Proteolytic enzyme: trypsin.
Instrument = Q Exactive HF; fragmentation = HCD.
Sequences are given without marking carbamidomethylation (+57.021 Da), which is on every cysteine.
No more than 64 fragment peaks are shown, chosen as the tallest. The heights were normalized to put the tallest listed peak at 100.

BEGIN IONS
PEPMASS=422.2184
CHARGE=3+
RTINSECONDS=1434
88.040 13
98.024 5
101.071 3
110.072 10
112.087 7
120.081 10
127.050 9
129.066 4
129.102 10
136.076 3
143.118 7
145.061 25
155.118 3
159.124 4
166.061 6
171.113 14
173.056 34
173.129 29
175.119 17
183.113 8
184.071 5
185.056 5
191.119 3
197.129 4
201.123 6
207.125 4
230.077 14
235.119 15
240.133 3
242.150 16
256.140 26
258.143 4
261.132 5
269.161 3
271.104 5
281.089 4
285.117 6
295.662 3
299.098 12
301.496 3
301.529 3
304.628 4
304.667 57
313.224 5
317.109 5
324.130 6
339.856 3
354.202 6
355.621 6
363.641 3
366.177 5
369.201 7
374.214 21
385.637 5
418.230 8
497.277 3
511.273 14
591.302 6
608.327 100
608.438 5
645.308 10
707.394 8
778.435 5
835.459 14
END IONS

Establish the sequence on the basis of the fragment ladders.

Converting the precursor at m/z 422.2184 (3+) to neutral mass gives 1263.633 Da.

y series | from C-terminus | start H2O + H+ (19.018):
y1 175.119: +156.101 = R
y3 374.214: +199.095 = a gap that may be A + Q (this step gives no order)
y4 511.273: +137.059 = H
y5 608.327: +97.054 = P
y6 707.394: +99.067 = V
y7 778.435: +71.041 = A
y8 835.459: +57.024 = G
Beyond the last y ion, up to the whole peptide (MH+): 429.18 = a gap (residues unknown)

b ladder as read from the N-terminus, with a proton (1.007) as the base:
b2 173.056: +172.049 = a gap that may be D + G (this step gives no order)
b3 230.077: +57.021 = G
b4 317.109: +87.032 = S

Across the two ladders, b 317.109 to the complement of y 835.459: 113.08 = L/I

These steps get as far as {172.049}GSLGAVPH{199.095}R, leaving the gaps open. L = Leu or Ile.

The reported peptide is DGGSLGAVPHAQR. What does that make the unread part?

DG weighs 172.048, for the gap of 172.049.
AQ weighs 199.096, for the gap of 199.095.
Peptide mass: 1263.632 Da (calculated).

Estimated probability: 0.99
Fragment matches:
* 175.12 = y1
* 374.21 = y3
* 511.27 = y4
* 256.14 = y4^2
* 608.33 = y5
* 304.67 = y5^2
* 707.39 = y6
* 354.20 = y6^2
* 778.44 = y7
* 835.46 = y8
* 418.23 = y8^2
* 173.06 = b2
* 230.08 = b3
* 317.11 = b4
* 591.30 = y5-17
* 299.10 = b4-18
* 88.04 = a1
* 145.06 = a2
* 129.07 = internal GA
* 143.12 = internal LG-28
* 171.11 = internal LG
* 173.13 = internal SL-28
* 183.11 = internal SL-18
* 197.13 = internal VP
* 201.12 = internal SL
* 207.13 = internal PH-28
* 235.12 = internal PH
* 240.13 = internal GSL-18
* 242.15 = internal LGA
* 258.14 = internal GSL
* 101.07 = immonium Q
* 110.07 = immonium H
* 112.09 = immonium R-17